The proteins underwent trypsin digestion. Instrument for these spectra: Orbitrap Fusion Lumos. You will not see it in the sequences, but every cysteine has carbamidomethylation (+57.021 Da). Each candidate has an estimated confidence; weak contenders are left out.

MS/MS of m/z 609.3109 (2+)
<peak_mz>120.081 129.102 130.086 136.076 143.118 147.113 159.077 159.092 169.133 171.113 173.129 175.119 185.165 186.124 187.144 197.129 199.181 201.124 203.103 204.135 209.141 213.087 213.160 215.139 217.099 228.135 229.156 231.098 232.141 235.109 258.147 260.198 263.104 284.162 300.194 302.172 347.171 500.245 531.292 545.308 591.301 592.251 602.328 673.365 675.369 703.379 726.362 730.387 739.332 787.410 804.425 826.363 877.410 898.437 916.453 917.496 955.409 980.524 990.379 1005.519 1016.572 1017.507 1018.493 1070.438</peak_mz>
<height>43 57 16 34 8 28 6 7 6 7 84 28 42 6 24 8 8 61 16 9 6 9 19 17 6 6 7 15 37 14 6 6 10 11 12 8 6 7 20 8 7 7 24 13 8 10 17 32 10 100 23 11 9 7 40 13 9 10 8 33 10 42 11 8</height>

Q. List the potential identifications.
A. {"SLTEGGAAAIDGR": "firm, 99%"}

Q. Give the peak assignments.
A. 173.13 (a2) | 175.12 (y1) | 187.14 (internal LT-CO) | 197.13 (internal LT-H2O) | 201.12 (b2) | 203.10 (internal TE-CO) | 213.09 (internal TE-H2O) | 215.14 (internal LT) | 231.10 (internal TE) | 232.14 (y2) | 284.16 (b3-H2O) | 302.17 (b3) | 347.17 (y3) | 500.25 (y11-H2O++) | 531.29 (y5) | 602.33 (y6) | 673.37 (y7) | 730.39 (y8) | 787.41 (y9) | 898.44 (y10-H2O) | 916.45 (y10) | 1017.51 (y11)

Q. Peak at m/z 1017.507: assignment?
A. The ion y11 gives the peak at m/z 1017.507; it corresponds to the last 11 residues (TEGGAAAIDGR), charge 1+.

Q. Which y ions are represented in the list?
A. y1, y2, y3, y5, y6, y7, y8, y9, y10 and y11.

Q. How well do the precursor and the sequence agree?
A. Calculated m/z: 609.3097; error: +2.0 ppm.